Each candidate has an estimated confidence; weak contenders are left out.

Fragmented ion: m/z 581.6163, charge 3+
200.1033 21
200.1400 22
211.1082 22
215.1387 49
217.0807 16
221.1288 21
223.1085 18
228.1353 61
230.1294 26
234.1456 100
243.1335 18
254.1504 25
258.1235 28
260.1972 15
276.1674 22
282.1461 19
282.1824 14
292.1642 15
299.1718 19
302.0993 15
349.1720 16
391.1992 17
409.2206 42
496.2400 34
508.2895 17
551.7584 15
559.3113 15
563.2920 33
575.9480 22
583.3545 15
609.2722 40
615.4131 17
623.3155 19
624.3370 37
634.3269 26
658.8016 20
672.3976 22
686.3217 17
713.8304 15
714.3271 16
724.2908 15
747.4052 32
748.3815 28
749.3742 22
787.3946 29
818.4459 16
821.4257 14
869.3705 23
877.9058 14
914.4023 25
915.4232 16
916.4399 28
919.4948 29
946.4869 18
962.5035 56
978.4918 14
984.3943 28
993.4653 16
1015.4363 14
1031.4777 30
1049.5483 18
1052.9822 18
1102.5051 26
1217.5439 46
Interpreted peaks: y2 +SK 234.1456; y3 +D 349.1720; y4 +F 496.2400; y5 +K 624.3370; y6 +Y 787.3946; y7 +E 916.4399; y8 +N[Deamidated] 1031.4777; y9 +A 1102.5051; y9(2+) 551.7584; y10 +N[Deamidated] 1217.5439; y10(2+) 609.2722; y11(2+) +V 658.8016; b2 +QA 200.1033; b3 +V 299.1718; y12-H2O(2+) 713.8304; y12-NH3(2+) 714.3271; b3-NH3 282.1461; b4-H2O 409.2206; b5-H2O 508.2895; b6-H2O 623.3155; N[Deamidated]AN[Deamidated] internal 302.0993; KFD internal 391.1992
Call: QAVQVN[Deamidated]AN[Deamidated]EYKFDSK
Confidence: confident
Precursor error: +6.4 ppm
Explained intensity: 39%
Bonds covered: 12 of 14
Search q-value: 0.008

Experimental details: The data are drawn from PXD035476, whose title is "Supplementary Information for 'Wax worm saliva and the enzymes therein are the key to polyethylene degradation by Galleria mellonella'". The sample was taken from Galleria mellonella. The sample: material: saliva; time: larva; medium: beeswax. Proteins were subjected to digestion with trypsin. The mass spectrometer used for acquisition was Q Exactive HF.